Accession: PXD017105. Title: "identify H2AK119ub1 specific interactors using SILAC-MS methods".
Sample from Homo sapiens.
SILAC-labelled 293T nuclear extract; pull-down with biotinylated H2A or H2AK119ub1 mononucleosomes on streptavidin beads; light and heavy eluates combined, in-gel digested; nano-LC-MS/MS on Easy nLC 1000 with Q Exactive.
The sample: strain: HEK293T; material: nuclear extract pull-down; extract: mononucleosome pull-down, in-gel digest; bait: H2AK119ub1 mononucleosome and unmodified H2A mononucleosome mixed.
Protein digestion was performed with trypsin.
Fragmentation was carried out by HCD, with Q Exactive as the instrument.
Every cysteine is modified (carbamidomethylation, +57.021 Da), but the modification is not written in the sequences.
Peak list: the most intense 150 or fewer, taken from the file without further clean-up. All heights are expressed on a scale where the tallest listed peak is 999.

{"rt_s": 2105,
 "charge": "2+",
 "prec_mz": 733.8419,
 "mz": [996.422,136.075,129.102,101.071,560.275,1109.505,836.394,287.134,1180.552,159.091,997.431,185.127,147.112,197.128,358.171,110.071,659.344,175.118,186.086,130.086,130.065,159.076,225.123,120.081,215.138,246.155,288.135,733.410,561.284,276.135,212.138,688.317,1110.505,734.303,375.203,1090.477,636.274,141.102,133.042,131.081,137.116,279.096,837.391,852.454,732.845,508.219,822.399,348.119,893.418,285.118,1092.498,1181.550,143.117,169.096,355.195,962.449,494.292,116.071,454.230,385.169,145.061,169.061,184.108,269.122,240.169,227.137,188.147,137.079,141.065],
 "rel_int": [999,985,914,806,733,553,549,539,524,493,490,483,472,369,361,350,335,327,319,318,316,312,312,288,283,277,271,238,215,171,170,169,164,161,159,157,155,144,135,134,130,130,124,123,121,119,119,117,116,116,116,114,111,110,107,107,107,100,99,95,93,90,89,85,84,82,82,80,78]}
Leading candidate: TGQALCSLQCYR(+10)
How sure: confident
Formula: C53[13C]6H97N15[15N]4O20S2; Monoisotopic mass: 1465.6681 Da; Mass error: +0.8 ppm; Matched intensity: 43%; Protein's organism: Homo sapiens; Measured neutral mass: 1465.669 Da
Marked peaks: 101.071: imm. Q, 131.081: a2, 133.042: imm. C(cam), 136.075: imm. Y, 137.079: imm. Y 13C, 141.065: b2-H2O, 159.076: b2, 185.127: y1, 269.122: b3-H2O, 287.134: b3, 358.171: b4, 454.230: b5-NH3, 508.219: y3, 636.274: y4, 836.394: y6, 837.391: y6 13C, 996.422: y7, 997.431: y7 13C, 1109.505: y8, 1110.505: y8 13C, 1180.552: y9, 1181.550: y9 13C